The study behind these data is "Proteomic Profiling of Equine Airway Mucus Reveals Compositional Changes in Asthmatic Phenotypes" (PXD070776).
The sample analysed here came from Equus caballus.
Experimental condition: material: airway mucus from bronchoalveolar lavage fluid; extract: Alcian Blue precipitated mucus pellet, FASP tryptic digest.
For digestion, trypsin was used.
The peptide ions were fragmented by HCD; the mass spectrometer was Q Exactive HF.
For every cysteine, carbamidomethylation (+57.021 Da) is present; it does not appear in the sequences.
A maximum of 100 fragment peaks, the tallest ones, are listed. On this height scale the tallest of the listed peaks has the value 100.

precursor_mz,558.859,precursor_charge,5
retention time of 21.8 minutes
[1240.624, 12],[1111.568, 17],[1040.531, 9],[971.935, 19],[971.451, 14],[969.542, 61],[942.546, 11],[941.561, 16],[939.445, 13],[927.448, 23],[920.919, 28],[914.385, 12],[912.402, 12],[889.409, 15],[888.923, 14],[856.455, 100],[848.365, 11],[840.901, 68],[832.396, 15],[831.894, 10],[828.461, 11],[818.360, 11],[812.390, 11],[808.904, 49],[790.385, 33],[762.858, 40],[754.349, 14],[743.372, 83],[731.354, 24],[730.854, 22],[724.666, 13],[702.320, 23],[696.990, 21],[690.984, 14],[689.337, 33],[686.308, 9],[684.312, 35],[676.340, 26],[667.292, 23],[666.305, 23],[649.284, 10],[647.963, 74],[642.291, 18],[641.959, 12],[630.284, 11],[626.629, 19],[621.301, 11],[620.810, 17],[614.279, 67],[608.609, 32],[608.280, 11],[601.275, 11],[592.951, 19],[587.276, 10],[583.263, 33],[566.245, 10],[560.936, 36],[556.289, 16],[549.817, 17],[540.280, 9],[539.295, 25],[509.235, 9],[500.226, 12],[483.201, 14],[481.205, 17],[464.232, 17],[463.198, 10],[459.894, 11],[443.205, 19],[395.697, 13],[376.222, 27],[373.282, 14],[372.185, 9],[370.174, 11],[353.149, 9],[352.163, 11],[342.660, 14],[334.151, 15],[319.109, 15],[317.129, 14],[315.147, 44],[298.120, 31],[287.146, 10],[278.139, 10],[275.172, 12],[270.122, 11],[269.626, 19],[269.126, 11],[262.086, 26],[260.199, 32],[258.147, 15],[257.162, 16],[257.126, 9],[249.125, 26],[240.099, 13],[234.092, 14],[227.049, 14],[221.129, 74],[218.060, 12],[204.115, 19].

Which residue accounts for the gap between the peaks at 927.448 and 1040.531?
Here the gap is 113.083, a match for leucine or isoleucine (L/I) with its residue mass of 113.084.

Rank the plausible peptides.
{"WQQGTTFTCGVM[+15.9949]HEALHNHYTQK": "near certain"}

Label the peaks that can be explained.
int. CG at 218.06 | int. TF-CO at 221.13 | int. TC-CO at 234.09 | int. TF at 249.13 | int. QQ at 257.13 | y2-H2O at 257.16 | y2-NH3 at 258.15 | int. TC at 262.09 | y2 at 275.17 | a2 at 287.15 | b2-NH3 at 298.12 | b2 at 315.15 | int. CGV at 317.13 | int. TCG at 319.11 | y3 at 376.22 | y6 2+ at 395.70 | b3 at 443.21 | y11 3+ at 459.89 | y7 2+ at 464.23 | b4-NH3 at 483.20 | b4 at 500.23 | y9 2+ at 556.29 | y14 3+ at 560.94 | b5-H2O at 583.26 | b5 at 601.28 | y15 3+ at 614.28 | y10 2+ at 620.81 | y16 3+ at 647.96 | y5 at 676.34 | b6-H2O at 684.31 | y11 2+ at 689.34 | y17 3+ at 696.99 | b6 at 702.32 | y12-CH4SO 2+ at 730.85 | y12-CH4SO 2+ iso1 at 731.35 | y12-NH3 2+ at 754.35 | y12 2+ at 762.86 | y6 at 790.39 | y14-CH4SO 2+ at 808.90 | y13 2+ at 812.39 | y14-H2O 2+ at 831.89 | y14-NH3 2+ at 832.40 | y14 2+ at 840.90 | y15-CH4SO 2+ at 888.92 | y15-NH3 2+ at 912.40 | y15 2+ at 920.92 | y7 at 927.45 | y16-CH4SO 2+ at 939.45 | y16 2+ at 971.45 | y8 at 1040.53 | y9 at 1111.57 | y10 at 1240.62
Probably mixed in: RQESLELIK/2 at m/z 558.33, with y2 at 260.20 | y3 at 373.28 | b6 at 743.37 | b7 at 856.46 | b8 at 969.54